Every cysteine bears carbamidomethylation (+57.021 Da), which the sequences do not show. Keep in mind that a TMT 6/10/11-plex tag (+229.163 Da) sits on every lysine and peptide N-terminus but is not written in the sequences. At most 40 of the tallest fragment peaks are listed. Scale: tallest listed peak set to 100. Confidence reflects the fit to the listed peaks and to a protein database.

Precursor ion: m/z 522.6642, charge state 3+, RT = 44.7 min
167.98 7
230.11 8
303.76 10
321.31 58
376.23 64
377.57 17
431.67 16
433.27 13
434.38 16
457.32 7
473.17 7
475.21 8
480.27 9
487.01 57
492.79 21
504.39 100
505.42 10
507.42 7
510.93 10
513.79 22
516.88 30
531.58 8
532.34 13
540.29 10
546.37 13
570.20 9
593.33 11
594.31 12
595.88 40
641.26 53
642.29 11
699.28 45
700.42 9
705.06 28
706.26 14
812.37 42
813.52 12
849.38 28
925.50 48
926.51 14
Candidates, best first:
1. VAGIELLHQK, probability 99%
PTMs: only the fixed ones | Precursor mass error: +0.1 ppm | Protein match: Claudin domain-containing protein 1 (CLDND1, Q9NY35) | Residues: 192-201 | Taxon: Homo sapiens | Cleavage: one end was not made by the enzyme | Stretches of unproven order: V1-G3
Matched peaks: 376.23: y1; 504.39: y2; 641.26: y3; 321.31: y3++; 377.57: y4++; 434.38: y5++; 457.32: b3; 570.20: b4; 699.28: b5; 812.37: b6; 925.50: b7; 531.58: b8++; 595.88: b9++; 546.37: y7-H2O++; 516.88: precursor-H2O+++; 505.42: y2 13C; 642.29: y3 13C; 700.42: b5 13C; 813.52: b6 13C; 926.51: b7 13C

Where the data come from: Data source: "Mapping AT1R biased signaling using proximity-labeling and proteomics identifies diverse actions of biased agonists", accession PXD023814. The sample was sourced from Homo sapiens. Conditions of this sample: material: cells (streptavidin-enriched proximity-labeled proteins); genotype: doxycycline-inducible AT1R-APEX overexpression; extract: biotin-streptavidin enrichment; method: TMT multiplexed labeling, Orbitrap. Protease used: trypsin. Dissociation method: CID. Fragment masses are of low resolution, good to about 0.5 m/z.